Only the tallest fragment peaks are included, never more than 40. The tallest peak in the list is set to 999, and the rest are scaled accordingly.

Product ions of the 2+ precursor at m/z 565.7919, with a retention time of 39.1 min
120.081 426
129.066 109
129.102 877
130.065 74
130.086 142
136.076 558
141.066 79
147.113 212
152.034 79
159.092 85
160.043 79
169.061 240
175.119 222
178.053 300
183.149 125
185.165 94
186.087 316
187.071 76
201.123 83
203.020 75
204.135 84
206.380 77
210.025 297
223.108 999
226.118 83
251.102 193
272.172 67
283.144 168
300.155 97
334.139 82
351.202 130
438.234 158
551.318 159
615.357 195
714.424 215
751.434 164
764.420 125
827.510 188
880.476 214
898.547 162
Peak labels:
mz,ion
147.113,y1 +K
204.135,y2 +G
351.202,y3 +F
438.234,y4 +S
551.318,y5 +L
751.434,y7 +TV
880.476,y8 +E
251.102,b2 +SY
129.102,y1-H2O
130.086,y1-NH3
223.108,a2
201.123,internal-TV
120.081,imm F
136.076,imm Y
Sequence: SYETVLSFGK 99%
Mods: none | Formula: C52H79N11O17 | Calculated mass: 1129.5655 Da | Precursor error: +3.3 ppm | Backbone bonds with an ion: 7 of 9 | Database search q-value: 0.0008 | Protein: Receptor expression-enhancing protein 4 (REEP4, Q9H6H4) | Residues: 114-123 | Measured neutral mass: 1129.569 Da

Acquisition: The sample was taken from Homo sapiens. Sample details: material: oocyte (single cell); time: metaphase II; treatment: in vitro maturation. Proteins were digested with trypsin. Measured on Q Exactive HF (HCD).